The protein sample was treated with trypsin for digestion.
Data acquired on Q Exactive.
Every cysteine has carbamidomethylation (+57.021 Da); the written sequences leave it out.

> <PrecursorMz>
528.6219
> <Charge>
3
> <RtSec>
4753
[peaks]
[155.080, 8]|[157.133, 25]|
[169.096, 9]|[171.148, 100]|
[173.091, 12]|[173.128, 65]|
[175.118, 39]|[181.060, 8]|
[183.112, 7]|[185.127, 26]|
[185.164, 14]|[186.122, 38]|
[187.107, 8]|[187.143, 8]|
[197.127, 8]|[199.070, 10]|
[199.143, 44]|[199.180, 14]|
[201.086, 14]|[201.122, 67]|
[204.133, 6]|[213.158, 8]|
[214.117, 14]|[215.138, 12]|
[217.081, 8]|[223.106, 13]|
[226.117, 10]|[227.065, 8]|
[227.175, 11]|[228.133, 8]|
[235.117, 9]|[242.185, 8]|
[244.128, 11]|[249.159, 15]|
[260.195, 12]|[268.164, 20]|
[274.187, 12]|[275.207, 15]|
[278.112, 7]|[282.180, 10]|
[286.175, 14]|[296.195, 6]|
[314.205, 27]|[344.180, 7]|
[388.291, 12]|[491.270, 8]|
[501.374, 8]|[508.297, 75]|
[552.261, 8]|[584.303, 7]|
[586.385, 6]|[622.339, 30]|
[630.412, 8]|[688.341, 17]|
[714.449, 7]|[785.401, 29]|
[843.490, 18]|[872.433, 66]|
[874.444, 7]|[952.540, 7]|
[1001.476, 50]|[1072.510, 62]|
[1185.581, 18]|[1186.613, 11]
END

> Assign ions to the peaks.
175.118 is y1+, 274.187 is y2+, 508.297 is y4+, 622.339 is y5+, 785.401 is y6+, 872.433 is y7+, 1001.476 is y8+, 1072.510 is y9+, 199.143 is b2+, 286.175 is b3+, 491.270 is y4-NH3+, 268.164 is b3-H2O+, 171.148 is a2+, 157.133 is int(LA-CO), 169.096 is int(VS-H2O), 173.091 is int(AE-CO), 173.128 is int(SL-CO), 183.112 is int(SL-H2O), 185.127 is int(LA), 187.107 is int(VS), 199.070 is int(ES-H2O), 199.180 is int(LL-CO), 201.086 is int(AE), 201.122 is int(SL), 217.081 is int(ES), 227.175 is int(LL), 235.117 is int(PH), 278.112 is int(YN), 296.195 is int(SLL-H2O), 314.205 is int(SLL)

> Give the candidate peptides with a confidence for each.
VVSLLAESYNPHVR (99%)

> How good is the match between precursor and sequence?
A theoretical m/z of 528.6229 puts the error at -1.8 ppm.